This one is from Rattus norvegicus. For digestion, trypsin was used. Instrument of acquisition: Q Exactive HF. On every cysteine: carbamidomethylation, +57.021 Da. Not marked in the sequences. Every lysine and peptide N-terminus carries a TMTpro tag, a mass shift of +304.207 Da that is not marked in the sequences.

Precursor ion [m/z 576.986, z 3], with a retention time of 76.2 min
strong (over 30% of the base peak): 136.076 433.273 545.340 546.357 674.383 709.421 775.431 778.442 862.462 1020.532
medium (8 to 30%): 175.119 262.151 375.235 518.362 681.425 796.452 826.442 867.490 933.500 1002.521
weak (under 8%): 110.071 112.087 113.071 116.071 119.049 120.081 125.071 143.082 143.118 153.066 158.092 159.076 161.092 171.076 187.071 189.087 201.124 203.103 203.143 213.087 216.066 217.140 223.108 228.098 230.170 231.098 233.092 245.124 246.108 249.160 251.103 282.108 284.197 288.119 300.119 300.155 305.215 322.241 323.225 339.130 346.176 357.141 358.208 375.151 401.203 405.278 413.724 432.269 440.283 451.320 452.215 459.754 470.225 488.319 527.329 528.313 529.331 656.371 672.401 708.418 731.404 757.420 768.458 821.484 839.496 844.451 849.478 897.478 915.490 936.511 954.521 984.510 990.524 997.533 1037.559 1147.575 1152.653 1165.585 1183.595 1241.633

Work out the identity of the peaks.
b2 546.357, imm(Y) 136.076, b1 433.273, y8 862.462, y5 545.340, b4-H2O 778.442, y6 674.383, b3 709.421, y10 1020.532, y7 775.431, b4 796.452, y9 933.500, y1 175.119, a2 518.362, y3 375.235, y2 262.151, b5 867.490, y10-H2O 1002.521, a3 681.425, b6-H2O 936.511, y4 488.319, YS-H2O internal 233.092, b5-H2O 849.478, SA internal 159.076, y2-NH3 245.124, y8-H2O 844.451, a1 405.278, y6-H2O 656.371, ST-H2O internal 171.076, tag ion 305.215, y7-H2O 757.420, y3-NH3 358.208, YS internal 251.103, SAS-H2O internal 228.098, b6 954.521, y1-NH3 158.092, y9-H2O 915.490, TE-CO internal 203.103, y11 1183.595, TEG internal 288.119, TE internal 231.098, a4 768.458, b7-H2O 1037.559, EGL internal 300.155, ST-CO internal 161.092, a5 839.496, ST internal 189.087, b2-NH3 529.331, YS-CO internal 223.108, TE-H2O internal 213.087, EG internal 187.071, y5-NH3 528.313, y5-H2O 527.329, GLL internal 284.197, imm(R-NH3) 112.087, y11-H2O 1165.585, b9 1241.633, SAS internal 246.108, LS internal 201.124, STEG internal 375.151, TEGL internal 401.203

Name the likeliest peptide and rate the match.
QLYSASTEGLLSR (near certain)

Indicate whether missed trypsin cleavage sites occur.
No, none.

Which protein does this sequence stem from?
Inactive dipeptidyl peptidase 10 (Dpp10, Q6Q629), residues 451 to 463.

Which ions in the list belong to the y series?
y1, y2, y3, y4, y5, y6, y7, y8, y9, y10 and y11.